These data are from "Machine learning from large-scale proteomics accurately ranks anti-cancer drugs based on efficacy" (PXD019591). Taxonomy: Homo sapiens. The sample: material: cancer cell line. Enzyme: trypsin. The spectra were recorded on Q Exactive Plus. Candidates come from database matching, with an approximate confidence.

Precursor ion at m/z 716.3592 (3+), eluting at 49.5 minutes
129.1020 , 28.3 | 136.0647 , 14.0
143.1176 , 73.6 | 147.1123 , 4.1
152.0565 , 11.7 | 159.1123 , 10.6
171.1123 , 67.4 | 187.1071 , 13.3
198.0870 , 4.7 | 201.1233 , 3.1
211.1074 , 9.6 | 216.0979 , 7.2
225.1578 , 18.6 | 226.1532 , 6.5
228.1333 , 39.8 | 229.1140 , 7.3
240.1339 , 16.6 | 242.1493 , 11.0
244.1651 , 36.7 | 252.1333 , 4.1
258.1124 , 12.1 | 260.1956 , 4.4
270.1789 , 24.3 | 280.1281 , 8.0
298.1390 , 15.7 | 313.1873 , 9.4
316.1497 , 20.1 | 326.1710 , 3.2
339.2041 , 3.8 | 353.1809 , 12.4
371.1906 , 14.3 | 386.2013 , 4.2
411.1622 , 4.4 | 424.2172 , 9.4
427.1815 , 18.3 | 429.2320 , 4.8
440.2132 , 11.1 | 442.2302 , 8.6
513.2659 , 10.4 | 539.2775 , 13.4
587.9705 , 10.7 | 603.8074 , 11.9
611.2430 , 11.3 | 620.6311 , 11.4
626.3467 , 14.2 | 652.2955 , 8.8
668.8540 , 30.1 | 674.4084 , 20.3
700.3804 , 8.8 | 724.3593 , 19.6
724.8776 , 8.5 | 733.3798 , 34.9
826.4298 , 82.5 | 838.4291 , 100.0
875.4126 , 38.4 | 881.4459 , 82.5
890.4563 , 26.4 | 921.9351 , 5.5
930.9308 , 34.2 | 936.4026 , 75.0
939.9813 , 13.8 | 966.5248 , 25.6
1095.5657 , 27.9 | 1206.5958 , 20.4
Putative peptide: GLVQSVELQEKPDLAES[Phospho]PK (high)
Chemical formula: C90H152N23O35P
Calculated mass: 2146.0559 Da
Share of listed intensity explained: 71%
Bonds covered: 8 of 18
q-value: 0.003
Protein match: Ribosomal RNA-processing protein 7 homolog A (RRP7A, Q9Y3A4)
Specificity: one end was not made by the enzyme
Stretches of unproven order: G1-L2, S5-K11, P12-L14, A15-E16
Peak annotations:
- y1, 147.11
- y2, 244.17
- y3, 411.16
- y5, 611.24
- y8, 936.40
- y15++, 875.41
- b2, 171.11
- b3, 270.18
- y1-H2O, 129.10
- y2-H2O, 226.15
- y3-H3PO4, 313.19
- y4-H3PO4, 442.23
- y5-H3PO4, 513.27
- y6-H3PO4, 626.35
- y7-H3PO4++, 371.19
- y8-H3PO4, 838.43
- y9-H3PO4, 966.52
- y10-H3PO4, 1095.57
- y11-H2O++, 652.30
- y12-H3PO4++, 668.85
- y13-H3PO4++, 733.38
- y15-H3PO4++, 826.43
- y16-H3PO4++, 890.46
- y16-NH3++, 930.93
- y17-H3PO4++, 939.98
- a2, 143.12
- internal SV-CO, 159.11
- internal SV, 187.11
- internal QS-H2O, 198.09
- internal QS, 216.10
- internal VQ, 228.13
- internal LQ, 242.15
- internal SVE-H2O, 298.14
- internal SVE, 316.15
- internal PDL, 326.17
- internal QEK, 386.20
- internal SVEL, 429.23